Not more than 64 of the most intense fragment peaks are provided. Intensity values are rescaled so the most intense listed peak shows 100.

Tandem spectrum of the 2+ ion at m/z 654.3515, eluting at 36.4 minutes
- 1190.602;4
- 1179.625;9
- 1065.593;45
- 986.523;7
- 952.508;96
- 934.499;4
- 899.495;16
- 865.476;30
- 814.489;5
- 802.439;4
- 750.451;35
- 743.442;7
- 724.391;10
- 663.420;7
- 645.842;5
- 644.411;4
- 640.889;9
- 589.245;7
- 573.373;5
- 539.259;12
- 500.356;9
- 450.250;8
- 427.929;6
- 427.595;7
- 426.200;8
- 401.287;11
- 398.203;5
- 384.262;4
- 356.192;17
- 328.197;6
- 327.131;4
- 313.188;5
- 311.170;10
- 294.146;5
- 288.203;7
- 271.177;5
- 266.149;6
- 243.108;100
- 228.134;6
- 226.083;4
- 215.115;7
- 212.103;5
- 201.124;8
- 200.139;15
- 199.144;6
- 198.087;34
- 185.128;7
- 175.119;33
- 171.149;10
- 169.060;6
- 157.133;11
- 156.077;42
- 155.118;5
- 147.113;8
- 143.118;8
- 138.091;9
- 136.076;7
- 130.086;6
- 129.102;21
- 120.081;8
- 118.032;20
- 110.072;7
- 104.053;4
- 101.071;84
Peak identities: {"175.119": "y1 +R", "288.203": "y2 +L", "401.287": "y3 +L", "500.356": "y4 +V", "663.420": "y5 +Y", "750.451": "y6 +S", "865.476": "y7 +D", "952.508": "y8 +S", "1065.593": "y9 +I", "1179.625": "y10 +N", "243.108": "b2 +[Carbamidomethyl]-AN", "356.192": "b3 +I", "271.177": "y2-17", "384.262": "y3-17", "934.499": "y8-18", "226.083": "b2-17", "426.200": "b4-17", "101.071": "a1", "215.115": "a2", "328.197": "a3", "645.842": "precursor-17(2+)", "200.139": "internal NI-28", "201.124": "internal IS", "228.134": "internal NI", "136.076": "imm. Y"}
Putative peptide: [Carbamidomethyl]-ANISDSYVLLR (prob. 85%); else another sequence or form (prob. 15%)
Elemental formula: C57H94N16O19
Mass error: +0.3 ppm
Cleavages seen: 10 of 10
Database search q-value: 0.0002
Residues whose order the peaks leave open: none

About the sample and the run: Experimental condition: method: data-dependent acquisition. The protease here was trypsin. Fragmentation mode: HCD.